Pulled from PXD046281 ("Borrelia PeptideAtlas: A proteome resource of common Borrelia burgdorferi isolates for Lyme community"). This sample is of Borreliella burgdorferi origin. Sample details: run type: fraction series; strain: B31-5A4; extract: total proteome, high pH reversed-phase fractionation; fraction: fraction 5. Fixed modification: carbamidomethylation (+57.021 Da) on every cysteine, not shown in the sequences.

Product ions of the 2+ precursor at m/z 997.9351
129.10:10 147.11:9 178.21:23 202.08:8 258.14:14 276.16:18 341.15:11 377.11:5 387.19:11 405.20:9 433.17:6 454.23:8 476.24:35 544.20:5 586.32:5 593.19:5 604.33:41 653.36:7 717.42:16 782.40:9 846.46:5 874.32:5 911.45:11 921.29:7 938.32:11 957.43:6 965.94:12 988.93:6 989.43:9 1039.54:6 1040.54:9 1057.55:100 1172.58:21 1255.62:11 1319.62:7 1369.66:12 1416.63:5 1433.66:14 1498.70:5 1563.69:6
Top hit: GSSNSENM[Oxidation]DPNEIKAEEK
Probability: 99%
Alternative assignments: none in contention
Chemical formula: C78H127N23O36S | Cleavages seen: 12 of 17 | Precursor neutral mass: 1993.856 Da | Residues the ladder does not order: G1-S5, P10-N11
Fragment assignments: y1-H2O at 129.10; y1 at 147.11; int SN at 202.08; y2-H2O at 258.14; y2 at 276.16; int PNE at 341.15; int NM[Oxidation]D at 377.11; y3-H2O at 387.19; y3 at 405.20; b5 at 433.17; int PNEI at 454.23; y4 at 476.24; b6-H2O at 544.20; y5-H2O at 586.32; y5 at 604.33; int PNEIKA at 653.36; y6 at 717.42; y7 at 846.46; b9-CH4SO at 874.32; b9-NH3 at 921.29; b9 at 938.32; prec-CH4SO²⁺ at 965.94; prec-H2O²⁺ at 988.93; prec-NH3²⁺ at 989.43; y9-H2O at 1039.54; y9 at 1057.55; y10 at 1172.58; y11-CH4SO at 1255.62; y11 at 1319.62; y12-CH4SO at 1369.66; y12-NH3 at 1416.63; y12 at 1433.66; y13-CH4SO at 1498.70